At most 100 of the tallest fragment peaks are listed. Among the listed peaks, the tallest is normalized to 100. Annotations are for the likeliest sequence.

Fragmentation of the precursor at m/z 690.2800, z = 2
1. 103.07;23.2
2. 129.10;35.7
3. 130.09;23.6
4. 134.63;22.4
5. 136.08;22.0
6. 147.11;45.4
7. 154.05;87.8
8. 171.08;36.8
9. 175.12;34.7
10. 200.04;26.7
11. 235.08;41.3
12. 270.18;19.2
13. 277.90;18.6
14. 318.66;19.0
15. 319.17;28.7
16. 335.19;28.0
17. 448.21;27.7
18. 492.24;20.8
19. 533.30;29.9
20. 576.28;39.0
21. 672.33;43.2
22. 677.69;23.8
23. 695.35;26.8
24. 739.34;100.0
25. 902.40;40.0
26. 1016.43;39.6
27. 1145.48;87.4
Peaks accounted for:
- 175.12: y1
- 319.17: y3
- 448.21: y4
- 576.28: y5
- 739.34: y6
- 902.40: y7
- 1016.43: y8
- 1145.48: y9
- 235.08: b2
- 171.08: b2-64
- 136.08: Imm-Y
Proposed peptides: {"SM[Oxidation]ENYYQESGR": 0.99}
Calculated mass: 1378.5459 Da
Explained intensity: 50%
Bond coverage: 8 of 10
Source protein: ATP-dependent DNA helicase Q1 (RECQL, P46063)
Protein positions: 394-404
Observed mass: 1378.545 Da
Stretches of unproven order: S1-M2, S9-G10

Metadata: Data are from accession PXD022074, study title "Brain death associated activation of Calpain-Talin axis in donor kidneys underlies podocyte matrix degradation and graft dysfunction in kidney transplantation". Taxonomy: Homo sapiens. The sample: run type: fraction series; material: kidney cortex biopsy, pooled; fraction: gel slice 10. Peptides were generated by digestion with trypsin. Data were collected on Q Exactive HF.